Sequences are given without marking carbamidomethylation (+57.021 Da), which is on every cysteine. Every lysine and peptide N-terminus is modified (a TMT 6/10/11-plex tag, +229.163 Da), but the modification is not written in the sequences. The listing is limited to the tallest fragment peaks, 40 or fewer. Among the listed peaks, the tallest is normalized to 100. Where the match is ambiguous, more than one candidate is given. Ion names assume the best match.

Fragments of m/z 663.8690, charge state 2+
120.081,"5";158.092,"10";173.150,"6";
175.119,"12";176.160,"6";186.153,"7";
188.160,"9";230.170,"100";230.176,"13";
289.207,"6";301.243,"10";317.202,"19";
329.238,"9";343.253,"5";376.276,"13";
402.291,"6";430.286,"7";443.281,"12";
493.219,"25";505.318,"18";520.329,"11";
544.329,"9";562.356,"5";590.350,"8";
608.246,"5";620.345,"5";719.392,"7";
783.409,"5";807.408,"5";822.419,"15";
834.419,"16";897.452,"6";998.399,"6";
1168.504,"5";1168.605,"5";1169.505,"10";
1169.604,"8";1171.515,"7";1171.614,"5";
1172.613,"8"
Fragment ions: [(376.276, "y1"), (505.318, "y2"), (620.345, "y3"), (783.409, "y4"), (897.452, "y5"), (317.202, "b1"), (430.286, "b2"), (544.329, "b3"), (822.419, "b5"), (289.207, "a1"), (402.291, "a2"), (230.170, "whole tag")]
Suggested sequence: SINYDEK
Match confidence: very strong, 99%
Elemental formula: C53[13C]8H97N11[15N]2O19; Monoisotopic mass: 1325.7233 Da; Error: +0.1 ppm; Explained intensity: 46%; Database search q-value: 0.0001; From protein: E3 ubiquitin-protein ligase UBR4 (UBR4, Q5T4S7); Position in protein: 3689-3695; Residues the ladder does not order: none
Likely interfering peptide: VNFEDCTGR, 2+, precursor 663.82. Ions: y1 175.119, b2 443.281, y4 493.219, b3 590.350, y5 608.246, b4 719.392, b5 834.419, y8 998.399

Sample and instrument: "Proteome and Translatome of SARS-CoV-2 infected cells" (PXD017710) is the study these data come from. Species of origin: Homo sapiens. Methanol/chloroform precipitation, urea lysis, LysC/trypsin digestion, C18 SepPak desalting, TMT labelling, pooling, high-pH reversed-phase fractionation (8 fractions); Q Exactive HF. Proteins were cut into peptides with trypsin. The instrument was Q Exactive HF, and the fragmentation method was HCD.